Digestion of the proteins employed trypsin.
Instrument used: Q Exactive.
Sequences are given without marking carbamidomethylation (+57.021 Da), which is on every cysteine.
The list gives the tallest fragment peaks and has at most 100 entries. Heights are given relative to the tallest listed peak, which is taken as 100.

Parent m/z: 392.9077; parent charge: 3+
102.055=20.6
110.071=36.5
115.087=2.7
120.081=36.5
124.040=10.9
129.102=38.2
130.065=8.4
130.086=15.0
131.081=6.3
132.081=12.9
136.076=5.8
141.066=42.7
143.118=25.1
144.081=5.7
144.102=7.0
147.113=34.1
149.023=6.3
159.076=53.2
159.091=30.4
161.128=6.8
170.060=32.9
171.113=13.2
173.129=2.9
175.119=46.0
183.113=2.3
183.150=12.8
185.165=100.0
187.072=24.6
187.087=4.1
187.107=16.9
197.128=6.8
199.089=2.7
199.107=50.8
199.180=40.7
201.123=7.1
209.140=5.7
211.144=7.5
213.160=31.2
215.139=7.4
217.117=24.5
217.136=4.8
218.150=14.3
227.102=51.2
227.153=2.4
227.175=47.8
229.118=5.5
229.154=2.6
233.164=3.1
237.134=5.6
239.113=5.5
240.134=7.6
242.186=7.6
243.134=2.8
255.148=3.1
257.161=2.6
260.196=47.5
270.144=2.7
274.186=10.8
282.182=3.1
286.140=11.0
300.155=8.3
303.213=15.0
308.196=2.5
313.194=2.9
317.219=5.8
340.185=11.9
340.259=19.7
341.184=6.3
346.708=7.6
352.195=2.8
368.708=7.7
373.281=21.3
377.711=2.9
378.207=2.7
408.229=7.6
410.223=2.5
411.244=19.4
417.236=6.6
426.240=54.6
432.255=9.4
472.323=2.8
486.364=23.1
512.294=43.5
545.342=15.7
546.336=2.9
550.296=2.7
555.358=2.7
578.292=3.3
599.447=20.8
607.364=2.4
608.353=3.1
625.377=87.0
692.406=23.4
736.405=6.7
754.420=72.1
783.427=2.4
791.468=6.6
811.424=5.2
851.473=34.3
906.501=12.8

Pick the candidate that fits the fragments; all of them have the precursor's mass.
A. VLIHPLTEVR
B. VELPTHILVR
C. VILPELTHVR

Best fit: C

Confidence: firm
What each peak is: 102.055 imm E; 110.071 imm H; 175.119 y1; 185.165 a2; 213.160 b2; 257.161 y2-NH3; 274.186 y2; 313.194 y5++; 340.185 internal LPE; 352.195 internal LTH; 368.708 y6-H2O++; 377.711 y6++; 411.244 y3; 417.236 y7-H2O++; 426.240 y7++; 512.294 y4; 578.292 internal PELTH; 607.364 y5-H2O; 608.353 y5-NH3; 625.377 y5; 736.405 y6-H2O; 754.420 y6; 851.473 y7